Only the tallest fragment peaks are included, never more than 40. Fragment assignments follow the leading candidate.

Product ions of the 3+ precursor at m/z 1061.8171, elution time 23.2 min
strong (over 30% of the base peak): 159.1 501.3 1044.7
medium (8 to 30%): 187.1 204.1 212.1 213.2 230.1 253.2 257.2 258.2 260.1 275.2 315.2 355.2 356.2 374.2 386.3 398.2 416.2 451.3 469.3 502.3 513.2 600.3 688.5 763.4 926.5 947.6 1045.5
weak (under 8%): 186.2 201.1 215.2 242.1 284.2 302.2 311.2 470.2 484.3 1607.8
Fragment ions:
ion	m/z
a2	159.1
b2	187.1
y4-H2O^2	242.1
y2-H2O	257.2
y2-NH3	258.2
y2	275.2
b3	315.2
y3-H2O	386.3
b4-H2O	398.2
b4	416.2
b5-H2O	469.3
y4-NH3	484.3
y4	501.3
y4 M+1	502.3
y5	600.3
y6	763.4
y7	926.5
y13	1607.8
Proposed peptide: SVQTAETGDSGSIQSQTEADQHYYVPEQK - 90%
PTMs: none | Chemical formula: C133H203N37O54 | Precursor error: +0.6 ppm | Explained intensity: 56% | From protein: Phospholipid-transporting ATPase (LOC413138, A0A7M7GZR3) | Protein's organism: Apis mellifera | Measured neutral mass: 3182.429 Da | Termini: one end was not made by the enzyme

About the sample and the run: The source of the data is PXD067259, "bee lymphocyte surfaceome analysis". Sampled organism(s): Apis mellifera. The sample: material: hemocytes; extract: cell-surface tryptic shaving peptides. Protein cleavage by trypsin. Tandem mass spectra were obtained on Orbitrap Exploris 240 by means of HCD fragmentation. Fragment m/z values are accurate only to about 0.5.